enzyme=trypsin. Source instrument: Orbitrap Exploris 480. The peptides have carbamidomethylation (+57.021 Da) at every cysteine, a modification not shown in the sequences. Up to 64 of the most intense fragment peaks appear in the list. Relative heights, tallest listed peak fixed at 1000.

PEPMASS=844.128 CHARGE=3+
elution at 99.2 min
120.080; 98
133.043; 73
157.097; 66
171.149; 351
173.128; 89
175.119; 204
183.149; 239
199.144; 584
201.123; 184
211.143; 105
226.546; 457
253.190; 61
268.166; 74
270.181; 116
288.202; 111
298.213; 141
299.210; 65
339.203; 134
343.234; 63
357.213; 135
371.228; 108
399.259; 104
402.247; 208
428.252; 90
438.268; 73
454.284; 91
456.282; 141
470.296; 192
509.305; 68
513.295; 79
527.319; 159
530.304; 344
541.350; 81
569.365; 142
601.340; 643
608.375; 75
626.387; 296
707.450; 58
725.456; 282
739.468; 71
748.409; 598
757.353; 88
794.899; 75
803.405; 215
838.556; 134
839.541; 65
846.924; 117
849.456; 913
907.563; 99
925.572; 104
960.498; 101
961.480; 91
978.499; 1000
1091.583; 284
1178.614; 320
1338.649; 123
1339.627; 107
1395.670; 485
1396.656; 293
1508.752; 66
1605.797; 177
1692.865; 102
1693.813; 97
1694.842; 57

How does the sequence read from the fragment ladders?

For precursor m/z 844.128 and charge 3+: neutral mass 2529.362 Da.

y series, C-terminal end first, starting from the mass of water plus a proton (19.018):
y1 175.119: +156.101 = R
y2 288.202: +113.083 = L/I
y3 402.247: +114.045 = N
y4 530.304: +128.057 = Q
y5 601.340: +71.036 = A
y6 748.409: +147.069 = F
y7 849.456: +101.047 = T
y8 978.499: +129.043 = E
y9 1091.583: +113.084 = L/I
y10 1178.614: +87.031 = S
y11 1338.649: +160.035 = C(+57.02)
y12 1395.670: +57.021 = G
y13 1508.752: +113.082 = L/I
y14 1605.797: +97.045 = P
From: last y ion; to: whole peptide (MH+); difference: 924.57 = residues not identified by this step

From the N-terminus, the b series, with one proton (1.007) as its origin:
b2 199.144: +198.137 = possibly V + V
b3 298.213: +99.069 = V
b4 399.259: +101.046 = T
b5 456.282: +57.023 = G
b6 569.365: +113.083 = L/I
b7 626.387: +57.022 = G
b8 725.456: +99.069 = V
b10 925.572: +200.116 = a mass that would fit L/I + S, or T + V

What the steps support is [gap 198.137]VTGLGV[gap 200.116]PLGCSLETFAQNLR; they leave the rest open. L stands for leucine or isoleucine, which have the same mass.

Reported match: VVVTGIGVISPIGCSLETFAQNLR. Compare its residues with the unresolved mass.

198.137: VV, 198.137 by calculation
200.116: IS, 200.116 by calculation
Calculated mass 2529.362 Da; observed 2529.362 Da.

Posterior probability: 99%
Peak labels:
175.119	y1
288.202	y2
402.247	y3
530.304	y4
601.340	y5
748.409	y6
849.456	y7
978.499	y8
1091.583	y9
1178.614	y10
1338.649	y11
1395.670	y12
1508.752	y13
1605.797	y14
803.405	y14^2
846.924	y15^2
199.144	b2
298.213	b3
399.259	b4
456.282	b5
569.365	b6
626.387	b7
725.456	b8
925.572	b10
960.498	y8-H2O
961.480	y8-NH3
794.899	y14-NH3^2
438.268	b5-H2O
608.375	b7-H2O
707.450	b8-H2O
907.563	b10-H2O
171.149	a2
157.097	internal-GV
173.128	internal-VT-CO
183.149	internal-PI-CO
201.123	internal-VT
211.143	internal-PI
268.166	internal-PIG
270.181	internal-IGV
357.213	internal-VVTG
371.228	internal-VTGI
120.080	F immonium
133.043	C(cam) immonium